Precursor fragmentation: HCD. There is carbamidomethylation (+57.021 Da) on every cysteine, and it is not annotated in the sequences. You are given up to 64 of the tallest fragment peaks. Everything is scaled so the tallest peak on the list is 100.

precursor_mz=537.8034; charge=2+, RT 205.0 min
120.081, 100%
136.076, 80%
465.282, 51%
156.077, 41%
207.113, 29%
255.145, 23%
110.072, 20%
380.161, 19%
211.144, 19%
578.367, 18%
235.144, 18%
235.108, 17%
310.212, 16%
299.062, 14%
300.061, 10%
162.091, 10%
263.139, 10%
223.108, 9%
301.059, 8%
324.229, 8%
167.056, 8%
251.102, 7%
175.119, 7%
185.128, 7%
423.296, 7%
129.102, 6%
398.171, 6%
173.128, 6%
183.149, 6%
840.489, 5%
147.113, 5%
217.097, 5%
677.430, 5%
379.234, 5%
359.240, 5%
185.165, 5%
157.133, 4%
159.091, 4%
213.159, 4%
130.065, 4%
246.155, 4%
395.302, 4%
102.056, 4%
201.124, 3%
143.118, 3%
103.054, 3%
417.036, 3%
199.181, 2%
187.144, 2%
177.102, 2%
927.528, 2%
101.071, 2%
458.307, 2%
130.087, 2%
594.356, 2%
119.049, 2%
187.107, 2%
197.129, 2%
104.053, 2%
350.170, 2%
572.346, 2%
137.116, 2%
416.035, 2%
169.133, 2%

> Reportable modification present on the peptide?
Negative.

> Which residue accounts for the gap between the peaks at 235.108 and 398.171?
The peaks are 163.063 apart, matching tyrosine (Y) with residue mass 163.063.

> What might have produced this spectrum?
FSYVLPLVH
Assignment confidence: high, 99%
Other contenders: none

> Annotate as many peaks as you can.
110.072 Imm-H, 120.081 Imm-F, 136.076 Imm-Y, 156.077 y1, 183.149 int. LP-CO, 185.165 int. VL-CO, 207.113 a2, 211.144 int. LP, 213.159 int. VL, 217.097 b2-H2O, 223.108 int. SY-CO, 235.108 b2, 235.144 int. YV-CO, 251.102 int. SY, 255.145 y2, 263.139 int. YV, 310.212 int. VLP, 324.229 int. LPL, 350.170 int. SYV, 380.161 b3-H2O, 398.171 b3, 423.296 int. VLPL, 465.282 y4, 578.367 y5, 677.430 y6, 840.489 y7, 927.528 y8

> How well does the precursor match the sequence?
Calculated m/z 537.8028 implies an error of +1.2 ppm.

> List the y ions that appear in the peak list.
y1, y2, y4, y5, y6, y7 and y8.

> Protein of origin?
Plexin-D1 (PLXND1, Q9Y4D7), residues 976 to 984.

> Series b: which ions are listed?
b2 and b3.